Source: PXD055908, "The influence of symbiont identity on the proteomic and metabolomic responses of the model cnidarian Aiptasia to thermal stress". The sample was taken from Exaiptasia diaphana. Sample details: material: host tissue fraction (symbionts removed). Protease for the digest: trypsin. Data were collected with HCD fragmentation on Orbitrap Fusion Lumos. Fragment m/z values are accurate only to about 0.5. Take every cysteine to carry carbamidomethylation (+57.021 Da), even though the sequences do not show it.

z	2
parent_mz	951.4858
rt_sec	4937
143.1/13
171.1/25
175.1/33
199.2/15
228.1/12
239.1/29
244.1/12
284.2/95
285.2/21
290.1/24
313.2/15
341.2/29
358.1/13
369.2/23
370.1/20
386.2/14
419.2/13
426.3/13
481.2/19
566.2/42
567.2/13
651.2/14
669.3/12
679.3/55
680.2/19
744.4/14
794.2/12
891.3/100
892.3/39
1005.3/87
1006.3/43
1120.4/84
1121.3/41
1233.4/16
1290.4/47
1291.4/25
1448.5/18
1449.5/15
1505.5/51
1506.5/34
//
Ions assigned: 891.3 is y7, 284.2 is b3, 1005.3 is y8, 1120.4 is y9, 679.3 is y5, 1505.5 is y14, 1290.4 is y11, 1006.3 is y8 iso1, 566.2 is y4, 1121.3 is y9 iso1, 892.3 is y7 iso1, 1506.5 is y14 iso1, 175.1 is y1, 1291.4 is y11 iso1, 171.1 is b2, 290.1 is y2, 369.2 is a4, 680.2 is y5 iso1, 1448.5 is y13, 1233.4 is y10, 1449.5 is y13 iso1, 744.4 is y14-H2O^2+, 651.2 is b8-H2O, 567.2 is y4 iso1, 419.2 is y3, 426.3 is a5, 143.1 is a2, 794.2 is y6, 669.3 is b8
Possible peptides: {"IGIIGGTGIDNPDIFEDR": "99%"}
PTMs: none
Formula: C83H132N22O29
Theoretical neutral mass: 1900.9531 Da
Cleavages seen: 15 of 17
Measured neutral mass: 1900.957 Da